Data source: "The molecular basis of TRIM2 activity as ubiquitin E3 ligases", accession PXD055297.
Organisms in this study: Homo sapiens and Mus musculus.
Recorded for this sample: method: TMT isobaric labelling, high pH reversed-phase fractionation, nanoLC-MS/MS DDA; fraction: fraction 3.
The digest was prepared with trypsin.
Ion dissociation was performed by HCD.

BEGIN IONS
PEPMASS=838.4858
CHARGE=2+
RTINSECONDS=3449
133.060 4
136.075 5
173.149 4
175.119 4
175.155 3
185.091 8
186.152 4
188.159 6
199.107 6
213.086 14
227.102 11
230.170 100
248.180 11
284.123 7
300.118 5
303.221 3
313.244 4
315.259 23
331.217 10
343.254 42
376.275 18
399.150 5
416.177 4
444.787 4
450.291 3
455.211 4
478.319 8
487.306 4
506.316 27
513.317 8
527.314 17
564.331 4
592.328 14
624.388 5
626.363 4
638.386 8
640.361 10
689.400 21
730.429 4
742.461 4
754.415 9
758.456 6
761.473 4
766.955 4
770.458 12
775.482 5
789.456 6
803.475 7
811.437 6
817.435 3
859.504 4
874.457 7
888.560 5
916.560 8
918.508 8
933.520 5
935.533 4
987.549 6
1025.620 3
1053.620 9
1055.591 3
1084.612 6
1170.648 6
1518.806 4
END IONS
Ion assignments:
m/z 758.456: y5
m/z 1170.648: y9
m/z 343.254: b1 +(tmt)-L
m/z 506.316: b2 +Y
m/z 918.508: b6
m/z 638.386: b7++ +K(tmt)
m/z 730.429: b9++ +PS
m/z 199.107: y2-H2O
m/z 1055.591: y8-H2O
m/z 315.259: a1
m/z 478.319: a2
m/z 770.458: internal PSVEK(tmt)
m/z 136.075: Imm-Y
m/z 230.170: tag ion
Top candidate: (tmt)-LYPSVEK(tmt)PSTP (99%)
Modified residues: a TMT 6/10/11-plex tag on the N-terminus and a TMT 6/10/11-plex tag on K7 | Theoretical neutral mass: 1674.9598 Da | Precursor mass error: -1.7 ppm | Explained intensity: 44% | Bond coverage: 5 of 10 | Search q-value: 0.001 | Source protein: Mitochondrial fission process protein 1 (Mtfp1, Q9CRB8) | Protein positions: 156-166 | Species: Mus musculus | Stretches of unproven order: P3-E6, P8-S9, T10-P11